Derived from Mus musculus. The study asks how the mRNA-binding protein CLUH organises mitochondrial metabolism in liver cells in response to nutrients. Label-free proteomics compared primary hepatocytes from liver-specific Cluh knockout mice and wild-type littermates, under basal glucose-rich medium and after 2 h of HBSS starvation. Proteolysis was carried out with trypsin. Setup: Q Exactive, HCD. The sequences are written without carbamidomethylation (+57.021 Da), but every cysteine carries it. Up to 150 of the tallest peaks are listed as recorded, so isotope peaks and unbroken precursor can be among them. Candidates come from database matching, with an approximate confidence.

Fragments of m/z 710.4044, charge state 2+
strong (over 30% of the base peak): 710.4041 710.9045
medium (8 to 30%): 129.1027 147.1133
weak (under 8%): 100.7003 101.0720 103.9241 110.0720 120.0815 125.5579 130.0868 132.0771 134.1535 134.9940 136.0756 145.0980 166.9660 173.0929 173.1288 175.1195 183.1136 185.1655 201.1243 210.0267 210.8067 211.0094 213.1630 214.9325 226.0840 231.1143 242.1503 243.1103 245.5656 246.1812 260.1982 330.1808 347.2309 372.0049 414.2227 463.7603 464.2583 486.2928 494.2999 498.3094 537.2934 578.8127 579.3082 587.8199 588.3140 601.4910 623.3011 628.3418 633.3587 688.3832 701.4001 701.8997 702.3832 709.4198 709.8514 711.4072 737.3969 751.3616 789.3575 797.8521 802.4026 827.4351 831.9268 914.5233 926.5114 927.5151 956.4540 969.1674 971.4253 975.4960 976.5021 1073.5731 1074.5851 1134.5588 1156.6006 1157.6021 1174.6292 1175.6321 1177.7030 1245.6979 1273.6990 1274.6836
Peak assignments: 147.1133 y1, 246.1812 y2, 347.2309 y3, 494.2999 y4, 1177.7030 y10, 243.1103 b2, 827.4351 b7, 414.2227 b7(2+), 926.5114 b8, 463.7603 b8(2+), 1073.5731 b9, 537.2934 b9(2+), 1174.6292 b10, 587.8199 b10(2+), 1273.6990 b11, 129.1027 y1-18, 130.0868 y1-17, 226.0840 b2-17, 578.8127 b10-18(2+), 628.3418 b11-18(2+), 1245.6979 a11, 701.4001 precursor-18(2+), 710.4041 precursor(2+), 173.1288 internal TV-28, 183.1136 internal TV-18, 185.1655 internal IV-28, 201.1243 internal TV, 213.1630 internal IV, 498.3094 internal REIV, 101.0720 immonium Q, 120.0815 immonium F, 464.2583 b8(2+)+i, 701.8997 precursor-18(2+)+i, 710.9045 precursor(2+)+i, 711.4072 precursor(2+)+2i, 927.5151 b8+i, 1074.5851 b9+i, 1175.6321 b10+i
Proposed sequence: NQVSREIVFTVK - 99%
Chemical formula: C63H106N18O19; Calculated mass: 1418.7882 Da; Matched intensity: 82%; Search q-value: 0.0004; Protein: Lathosterol oxidase (Sc5d, O88822); Protein positions: 71-82; Taxon: Mus musculus; Measured neutral mass: 1418.794 Da; Residues the ladder does not order: N1-Q2, V3-I7